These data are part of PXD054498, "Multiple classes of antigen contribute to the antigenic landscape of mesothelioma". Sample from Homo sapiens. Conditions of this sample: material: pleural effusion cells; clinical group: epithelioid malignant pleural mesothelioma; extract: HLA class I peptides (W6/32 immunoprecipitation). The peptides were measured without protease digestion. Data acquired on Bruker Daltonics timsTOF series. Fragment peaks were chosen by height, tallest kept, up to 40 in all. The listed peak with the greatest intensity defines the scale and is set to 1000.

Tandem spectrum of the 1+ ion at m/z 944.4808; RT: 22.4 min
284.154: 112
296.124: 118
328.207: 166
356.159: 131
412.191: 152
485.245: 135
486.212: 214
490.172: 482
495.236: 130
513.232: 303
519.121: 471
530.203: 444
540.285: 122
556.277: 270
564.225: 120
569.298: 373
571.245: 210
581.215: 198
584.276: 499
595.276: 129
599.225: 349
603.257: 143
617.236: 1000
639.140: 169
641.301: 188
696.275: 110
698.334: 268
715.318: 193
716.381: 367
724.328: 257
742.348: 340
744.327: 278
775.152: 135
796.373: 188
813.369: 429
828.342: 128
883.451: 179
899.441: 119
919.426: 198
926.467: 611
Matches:
#1 EVFHAGTAL	near certain
Modified residues: none
Elemental formula: C43H65N11O13
Share of listed intensity explained: 40%
Bond coverage: 7 of 8
From protein: Trifunctional purine biosynthetic protein adenosine-3 (GART, P22102)
Species: Homo sapiens
Order not shown by the fragments: E1-V2
Explained peaks: {"569.298": "y6", "716.381": "y7", "513.232": "b4", "584.276": "b5", "641.301": "b6", "742.348": "b7", "813.369": "b8", "698.334": "y7-H2O", "495.236": "b4-H2O", "724.328": "b7-H2O", "485.245": "a4", "556.277": "a5", "926.467": "prec-H2O"}